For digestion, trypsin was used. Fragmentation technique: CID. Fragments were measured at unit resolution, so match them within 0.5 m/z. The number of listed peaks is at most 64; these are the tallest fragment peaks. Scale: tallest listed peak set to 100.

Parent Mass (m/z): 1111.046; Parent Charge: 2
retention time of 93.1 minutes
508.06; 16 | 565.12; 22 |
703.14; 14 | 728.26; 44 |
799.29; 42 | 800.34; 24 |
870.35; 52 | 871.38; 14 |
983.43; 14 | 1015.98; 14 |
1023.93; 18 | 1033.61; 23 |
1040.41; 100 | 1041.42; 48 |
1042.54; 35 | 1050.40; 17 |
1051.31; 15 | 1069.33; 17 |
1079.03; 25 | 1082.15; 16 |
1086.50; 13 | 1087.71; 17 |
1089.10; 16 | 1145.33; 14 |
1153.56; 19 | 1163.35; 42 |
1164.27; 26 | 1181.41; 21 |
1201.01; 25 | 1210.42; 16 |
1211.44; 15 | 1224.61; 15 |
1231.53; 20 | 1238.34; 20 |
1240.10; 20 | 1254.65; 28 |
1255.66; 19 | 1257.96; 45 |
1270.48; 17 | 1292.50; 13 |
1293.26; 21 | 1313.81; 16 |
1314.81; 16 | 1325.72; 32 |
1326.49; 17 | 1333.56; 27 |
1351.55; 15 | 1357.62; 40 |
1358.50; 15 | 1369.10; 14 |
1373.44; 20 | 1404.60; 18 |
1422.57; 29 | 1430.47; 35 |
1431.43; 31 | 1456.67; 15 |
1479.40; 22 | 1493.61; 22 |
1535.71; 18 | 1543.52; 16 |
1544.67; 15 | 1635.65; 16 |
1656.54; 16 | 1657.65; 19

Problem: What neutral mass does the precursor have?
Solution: From (m/z − 1.00728) × 2 we get 2220.077 Da.

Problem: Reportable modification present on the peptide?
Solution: Modified: yes (carbamidomethylation on C3).

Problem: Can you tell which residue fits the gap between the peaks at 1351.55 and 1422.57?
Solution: A gap of 71.02 fits alanine (A), residue mass 71.04.

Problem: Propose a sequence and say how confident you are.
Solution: AAC[+57.0215]FLDSMATLGLAAYGYGIR [0.99]

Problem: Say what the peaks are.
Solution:
1040.41  y(10)
870.35  y(8)
1041.42  y(10) isotope
728.26  y(6)
799.29  y(7)
1163.35  b(11)-H2O
1325.72  y(13)
1422.57  b(14)
1254.65  y(12)
1333.56  b(13)-H2O
1164.27  b(11)-H2O isotope
800.34  y(7) isotope
1493.61  b(15)
565.12  y(5)
1181.41  b(11)
1238.34  b(12)
1657.65  b(16) isotope
1153.56  y(11)
1255.66  y(12) isotope
1404.60  b(14)-H2O
1050.40  b(10)-H2O
1656.54  b(16)
1210.42  a(12)
508.06  y(4)
1351.55  b(13)
1456.67  y(14)
871.38  y(8) isotope
983.43  y(9)

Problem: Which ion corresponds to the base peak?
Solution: m/z 1040.41 is y(10): the last 10 residues (GLAAYGYGIR), charge 1+.